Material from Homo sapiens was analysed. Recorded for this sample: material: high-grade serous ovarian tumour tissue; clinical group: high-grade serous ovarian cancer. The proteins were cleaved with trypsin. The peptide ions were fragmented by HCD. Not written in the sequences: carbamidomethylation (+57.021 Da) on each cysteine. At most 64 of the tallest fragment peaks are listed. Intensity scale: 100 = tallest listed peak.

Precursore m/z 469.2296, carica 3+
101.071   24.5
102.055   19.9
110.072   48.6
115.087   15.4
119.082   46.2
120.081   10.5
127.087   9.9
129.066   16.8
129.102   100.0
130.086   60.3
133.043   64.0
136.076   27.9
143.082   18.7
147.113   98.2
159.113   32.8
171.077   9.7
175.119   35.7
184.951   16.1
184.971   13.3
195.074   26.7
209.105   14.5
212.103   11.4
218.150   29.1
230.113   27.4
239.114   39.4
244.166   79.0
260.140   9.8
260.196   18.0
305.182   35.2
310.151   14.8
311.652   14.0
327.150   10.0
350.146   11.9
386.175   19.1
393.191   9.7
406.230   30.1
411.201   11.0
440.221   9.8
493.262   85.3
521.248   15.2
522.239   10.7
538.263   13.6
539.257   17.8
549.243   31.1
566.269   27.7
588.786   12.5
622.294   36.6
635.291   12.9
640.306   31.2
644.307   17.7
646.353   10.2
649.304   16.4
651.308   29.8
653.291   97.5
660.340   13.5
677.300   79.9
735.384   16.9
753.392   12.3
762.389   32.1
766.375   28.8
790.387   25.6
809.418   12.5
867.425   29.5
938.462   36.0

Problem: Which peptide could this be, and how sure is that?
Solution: TQTHATLCSTSAK
Certainty: 99%
Not ruled out: nothing close

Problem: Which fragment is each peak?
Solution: 129.102 -> y1-18, 147.113 -> y1, 653.291 -> y6, 493.262 -> y5, 133.043 -> Imm-C(cam), 130.086 -> y1-17, 110.072 -> Imm-H, 239.114 -> int. TH, 622.294 -> b6-18, 938.462 -> y9, 305.182 -> y3, 640.306 -> b6, 406.230 -> y4, 867.425 -> y8, 218.150 -> y2, 766.375 -> y7, 230.113 -> b2, 101.071 -> Imm-Q, 539.257 -> b5, 644.307 -> y12-17^2, 735.384 -> b7-18, 521.248 -> b5-18, 310.151 -> int. THA, 209.105 -> int. HA, 311.652 -> b6-18^2, 538.263 -> y10^2, 588.786 -> y11^2, 753.392 -> b7, 212.103 -> b2-18, 411.201 -> int. THAT, 327.150 -> y6^2

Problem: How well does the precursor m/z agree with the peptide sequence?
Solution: The error is +0.2 ppm relative to the theoretical m/z of 469.2295.

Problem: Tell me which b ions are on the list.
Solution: b2, b5, b6 and b7.

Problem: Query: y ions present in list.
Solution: y1, y2, y3, y4, y5, y6, y7, y8, y9, y10 and y11.

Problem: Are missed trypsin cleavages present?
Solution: It has none.